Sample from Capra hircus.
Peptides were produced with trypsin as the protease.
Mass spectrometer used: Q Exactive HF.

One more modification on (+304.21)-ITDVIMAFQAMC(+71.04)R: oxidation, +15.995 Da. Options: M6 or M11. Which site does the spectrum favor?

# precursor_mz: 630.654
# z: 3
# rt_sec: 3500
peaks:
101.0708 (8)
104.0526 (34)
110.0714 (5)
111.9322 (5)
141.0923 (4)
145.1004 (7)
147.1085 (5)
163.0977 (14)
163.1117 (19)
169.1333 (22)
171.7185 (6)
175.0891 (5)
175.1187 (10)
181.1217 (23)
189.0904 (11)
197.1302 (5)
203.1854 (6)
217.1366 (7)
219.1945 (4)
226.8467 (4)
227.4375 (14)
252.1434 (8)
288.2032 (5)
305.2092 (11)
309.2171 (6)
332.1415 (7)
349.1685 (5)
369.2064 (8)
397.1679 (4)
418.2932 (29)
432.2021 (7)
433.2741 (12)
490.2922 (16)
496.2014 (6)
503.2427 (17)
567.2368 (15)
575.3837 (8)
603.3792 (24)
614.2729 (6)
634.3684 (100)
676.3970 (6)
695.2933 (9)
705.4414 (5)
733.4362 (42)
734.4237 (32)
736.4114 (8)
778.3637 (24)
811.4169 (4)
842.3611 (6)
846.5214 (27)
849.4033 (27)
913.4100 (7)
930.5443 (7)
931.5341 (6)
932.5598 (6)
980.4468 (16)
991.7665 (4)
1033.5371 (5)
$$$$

The site that agrees with y4 at 567.2368, y5 at 695.2933 and y7 at 913.4100 is M11 and not M6. The site is M11, and the peptide is written (+304.21)-ITDVIMAFQAM(+15.99)C(+71.04)R.

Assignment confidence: probable
Explained peaks:
101.0708: immonium Q
104.0526: immonium M
175.0891: y2^2
175.1187: y1
305.2092: whole tag
332.1415: y2-NH3
349.1685: y2
418.2932: b1
432.2021: y3-CH4SO
496.2014: y3
567.2368: y4
634.3684: b3
695.2933: y5
705.4414: a4
733.4362: b4
778.3637: y6-CH4SO
842.3611: y6
846.5214: b5
849.4033: y7-CH4SO
913.4100: y7
980.4468: y8-CH4SO